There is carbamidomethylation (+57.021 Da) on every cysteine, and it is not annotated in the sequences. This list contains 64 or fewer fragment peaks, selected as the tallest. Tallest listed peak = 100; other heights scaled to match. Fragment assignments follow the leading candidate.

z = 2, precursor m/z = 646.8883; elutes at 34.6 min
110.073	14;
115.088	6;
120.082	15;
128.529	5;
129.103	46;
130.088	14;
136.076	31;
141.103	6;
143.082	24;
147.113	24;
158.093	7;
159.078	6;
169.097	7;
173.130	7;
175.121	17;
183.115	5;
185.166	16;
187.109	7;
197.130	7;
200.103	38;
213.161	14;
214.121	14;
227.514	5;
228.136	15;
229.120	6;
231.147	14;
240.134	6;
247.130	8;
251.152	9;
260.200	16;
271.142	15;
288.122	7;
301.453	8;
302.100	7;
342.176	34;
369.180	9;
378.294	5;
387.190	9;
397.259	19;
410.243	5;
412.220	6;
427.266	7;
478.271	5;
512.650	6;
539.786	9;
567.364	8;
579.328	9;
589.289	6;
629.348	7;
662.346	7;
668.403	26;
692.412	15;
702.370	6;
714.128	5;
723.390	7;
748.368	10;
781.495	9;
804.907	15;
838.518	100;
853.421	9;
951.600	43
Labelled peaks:
* 147.113 = y1
* 260.200 = y2
* 397.259 = y3
* 567.364 = y5
* 668.403 = y6
* 781.495 = y7
* 838.518 = y8
* 951.600 = y9
* 143.082 = b2
* 214.121 = b3
* 342.176 = b4
* 129.103 = y1-H2O
* 130.088 = y1-NH3
* 115.088 = a2
* 200.103 = AQ internal
* 251.152 = HI internal
* 271.142 = AAQ internal
* 110.073 = Imm-H
Peptide candidates:
* AAAQIGITAVHIK [99%]
Precursor mass error: +0.6 ppm
Share of listed intensity explained: 54%
Bonds covered: 10 of 12
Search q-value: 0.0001
Protein: C-1-tetrahydrofolate synthase, cytoplasmic (mthfd1b, Q7ZVV5)
Protein positions: 58-70
Organism: Danio rerio

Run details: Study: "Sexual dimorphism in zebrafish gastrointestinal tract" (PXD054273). The analysed material came from Danio rerio. Experimental condition: material: gastrointestinal tract. Peptides were produced with trypsin as the protease. Recorded with HCD fragmentation (instrument: Q Exactive HF).